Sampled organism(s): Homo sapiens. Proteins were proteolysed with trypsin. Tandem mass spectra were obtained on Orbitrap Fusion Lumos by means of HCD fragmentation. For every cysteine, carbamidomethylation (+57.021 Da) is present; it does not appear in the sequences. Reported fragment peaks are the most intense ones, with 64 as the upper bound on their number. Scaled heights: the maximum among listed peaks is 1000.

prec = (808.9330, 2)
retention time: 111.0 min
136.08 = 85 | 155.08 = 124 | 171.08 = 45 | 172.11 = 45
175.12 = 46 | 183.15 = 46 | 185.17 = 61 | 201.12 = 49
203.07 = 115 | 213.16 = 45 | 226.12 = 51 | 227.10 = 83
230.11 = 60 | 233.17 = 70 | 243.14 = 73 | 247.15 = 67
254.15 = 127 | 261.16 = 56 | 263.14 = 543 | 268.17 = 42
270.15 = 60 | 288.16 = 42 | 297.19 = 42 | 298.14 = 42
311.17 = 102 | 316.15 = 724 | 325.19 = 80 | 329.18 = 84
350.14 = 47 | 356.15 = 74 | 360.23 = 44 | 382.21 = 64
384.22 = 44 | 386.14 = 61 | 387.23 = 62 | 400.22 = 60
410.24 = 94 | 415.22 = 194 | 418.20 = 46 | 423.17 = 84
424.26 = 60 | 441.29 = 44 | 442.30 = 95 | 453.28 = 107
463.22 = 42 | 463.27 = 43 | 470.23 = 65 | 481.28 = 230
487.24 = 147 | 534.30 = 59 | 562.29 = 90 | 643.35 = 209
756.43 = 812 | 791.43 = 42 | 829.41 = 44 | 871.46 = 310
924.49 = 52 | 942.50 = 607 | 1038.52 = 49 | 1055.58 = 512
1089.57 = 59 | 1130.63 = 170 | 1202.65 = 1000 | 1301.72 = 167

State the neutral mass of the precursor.
In daltons, 1615.851, from (m/z − 1.00728) × 2.

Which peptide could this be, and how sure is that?
SDLVFLADLRPEEI
Match confidence: 0.99
Competing matches: none

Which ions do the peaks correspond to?
1202.65 (y10), 756.43 (y6), 316.15 (b3), 942.50 (y8), 1055.58 (y9), 871.46 (y7), 643.35 (y5), 415.22 (b4), 1130.63 (b10), 1301.72 (y11), 487.24 (y4), 203.07 (b2), 562.29 (b5), 227.10 (internal PE), 356.15 (internal PEE), 243.14 (y2-H2O), 233.17 (internal FL-CO), 247.15 (internal VF), 387.23 (a4), 185.17 (internal LV-CO), 534.30 (a5), 261.16 (internal FL), 924.49 (y8-H2O), 213.16 (internal LV), 360.23 (internal LVF), 288.16 (a3), 298.14 (b3-H2O)

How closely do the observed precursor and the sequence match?
The computed m/z is 808.9301; the error is therefore +3.5 ppm.

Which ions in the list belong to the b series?
b2, b3, b4, b5 and b10.

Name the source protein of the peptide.
Carbohydrate sulfotransferase 14 (CHST14, Q8NCH0), residues 186 to 199.

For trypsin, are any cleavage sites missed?
The peptide contains none.